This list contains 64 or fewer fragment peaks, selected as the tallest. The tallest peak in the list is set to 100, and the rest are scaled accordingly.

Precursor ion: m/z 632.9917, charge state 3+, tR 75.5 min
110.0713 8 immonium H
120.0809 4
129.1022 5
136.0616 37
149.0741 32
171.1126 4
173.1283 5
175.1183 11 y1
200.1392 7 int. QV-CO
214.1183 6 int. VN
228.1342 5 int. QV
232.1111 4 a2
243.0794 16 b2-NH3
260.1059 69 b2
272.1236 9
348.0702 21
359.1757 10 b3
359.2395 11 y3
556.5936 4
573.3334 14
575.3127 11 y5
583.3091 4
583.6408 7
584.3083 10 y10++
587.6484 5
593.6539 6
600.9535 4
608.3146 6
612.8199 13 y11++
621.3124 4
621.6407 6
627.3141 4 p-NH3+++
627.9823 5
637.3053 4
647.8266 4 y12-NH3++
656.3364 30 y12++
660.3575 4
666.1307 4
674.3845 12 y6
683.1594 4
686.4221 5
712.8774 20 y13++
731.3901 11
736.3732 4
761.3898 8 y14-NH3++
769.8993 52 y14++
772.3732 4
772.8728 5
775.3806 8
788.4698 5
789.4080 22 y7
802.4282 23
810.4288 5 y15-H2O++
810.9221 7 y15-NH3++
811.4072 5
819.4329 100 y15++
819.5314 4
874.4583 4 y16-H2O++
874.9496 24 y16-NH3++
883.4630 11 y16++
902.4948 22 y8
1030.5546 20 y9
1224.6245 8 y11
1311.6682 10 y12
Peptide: MQVNISGHQLDVTDALR (prob. 0.99)
Theoretical neutral mass: 1895.9523 Da | Backbone bonds with an ion: 14 of 16 | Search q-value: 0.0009 | Protein: Ribosome hibernation promoting factor (PA4463, Q9HVV5) | Protein positions: 1-17 | Residues the ladder does not order: T13-D14, A15-L16

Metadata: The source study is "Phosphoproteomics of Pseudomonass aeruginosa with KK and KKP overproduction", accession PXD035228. The sample under study is from Pseudomonas aeruginosa PAO1. Recorded for this sample: strain: PAO1; genotype: overexpression of pfkA-pfkB-pfpC (KKP) from pHERD20T; treatment: L-arabinose induction; medium: LB with ampicillin. Digestion enzyme: trypsin. Spectra were recorded on Q Exactive HF using HCD fragmentation.